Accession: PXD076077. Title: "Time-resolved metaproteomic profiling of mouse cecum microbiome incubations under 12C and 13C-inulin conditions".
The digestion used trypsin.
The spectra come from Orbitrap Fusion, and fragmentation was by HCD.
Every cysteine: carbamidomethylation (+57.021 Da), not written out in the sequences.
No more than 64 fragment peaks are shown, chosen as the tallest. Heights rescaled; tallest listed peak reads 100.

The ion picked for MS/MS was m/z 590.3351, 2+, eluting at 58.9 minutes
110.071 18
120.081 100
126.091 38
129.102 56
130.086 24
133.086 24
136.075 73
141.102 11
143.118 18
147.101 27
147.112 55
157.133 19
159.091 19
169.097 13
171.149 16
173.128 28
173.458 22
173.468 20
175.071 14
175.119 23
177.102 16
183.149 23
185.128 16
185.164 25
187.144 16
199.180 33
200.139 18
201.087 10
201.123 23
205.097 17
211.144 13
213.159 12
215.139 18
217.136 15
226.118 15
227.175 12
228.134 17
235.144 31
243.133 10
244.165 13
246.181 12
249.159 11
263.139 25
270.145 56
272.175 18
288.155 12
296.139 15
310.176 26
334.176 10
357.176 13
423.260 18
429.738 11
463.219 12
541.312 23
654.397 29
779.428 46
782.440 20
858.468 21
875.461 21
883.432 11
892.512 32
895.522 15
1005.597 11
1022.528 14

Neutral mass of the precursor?
Neutral mass: 1178.656 Da; formula: (m/z − 1.00728) × 2.

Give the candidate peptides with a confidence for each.
SSLINEILYK [99%]

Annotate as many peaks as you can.
y1 +K = 147.11, y2 +Y = 310.18, y3 +L = 423.26, y6 +NEI = 779.43, y7 +I = 892.51, y8 +L = 1005.60, b2 +SS = 175.07, b3 +L = 288.16, y1-H2O = 129.10, y1-NH3 = 130.09, b3-H2O = 270.15, INE internal = 357.18, immonium Y = 136.08

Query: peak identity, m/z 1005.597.
The ion y8 accounts for m/z 1005.597: the last 8 residues (LINEILYK), charge 1+.